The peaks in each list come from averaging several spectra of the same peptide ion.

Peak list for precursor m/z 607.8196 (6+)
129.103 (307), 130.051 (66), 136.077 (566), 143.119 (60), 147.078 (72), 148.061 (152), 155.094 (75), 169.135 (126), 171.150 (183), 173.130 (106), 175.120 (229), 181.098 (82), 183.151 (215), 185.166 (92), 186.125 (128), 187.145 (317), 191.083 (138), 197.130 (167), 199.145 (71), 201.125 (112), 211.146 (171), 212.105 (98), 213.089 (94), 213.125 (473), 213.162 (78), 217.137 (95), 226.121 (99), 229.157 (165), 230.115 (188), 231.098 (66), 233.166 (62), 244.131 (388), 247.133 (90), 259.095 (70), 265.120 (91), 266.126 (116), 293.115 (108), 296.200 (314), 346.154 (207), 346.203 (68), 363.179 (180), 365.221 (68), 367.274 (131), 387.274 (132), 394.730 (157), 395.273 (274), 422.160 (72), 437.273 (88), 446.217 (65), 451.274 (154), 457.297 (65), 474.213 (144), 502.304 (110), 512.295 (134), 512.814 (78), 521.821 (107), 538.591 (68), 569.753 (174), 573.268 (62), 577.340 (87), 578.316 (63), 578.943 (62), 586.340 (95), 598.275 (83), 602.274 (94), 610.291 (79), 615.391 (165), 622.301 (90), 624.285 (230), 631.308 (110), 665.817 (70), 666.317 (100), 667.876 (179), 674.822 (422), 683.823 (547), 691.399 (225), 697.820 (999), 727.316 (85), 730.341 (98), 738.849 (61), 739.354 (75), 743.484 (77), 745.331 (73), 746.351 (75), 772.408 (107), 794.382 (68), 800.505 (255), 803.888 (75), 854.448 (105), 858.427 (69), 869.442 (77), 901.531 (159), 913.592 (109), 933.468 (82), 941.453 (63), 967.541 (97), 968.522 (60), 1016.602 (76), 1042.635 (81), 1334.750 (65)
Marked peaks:
mz,ion
175.12,y1
387.27,y3
502.30,y4
615.39,y5
743.48,y6
800.51,y7
913.59,y8
457.30,y8^2
1042.64,y9
521.82,y9^2
586.34,y10^2
1334.75,y11
667.88,y11^2
745.33,b7
858.43,b8
869.44,b16^2
933.47,b17^2
512.81,y9-H2O^2
577.34,y10-H2O^2
727.32,b7-H2O
941.45,b9-H2O
422.16,int(YEE)
136.08,immonium Y
Call: GNYHSVSITINATHIEQVETLYEELGKIDIVR, fairly high
Explained intensity: 20% | Bonds covered: 14 of 31 | Source protein: UPF0250 protein YbeD (ybeD, P0A8J4) | Residues: 53-84 | Taxon: Escherichia coli | Stretches of unproven order: G1-S7, T9-E16, V18-L21, I30-V31

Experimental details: Taxonomy: Escherichia coli. Tandem mass spectra were obtained by HCD.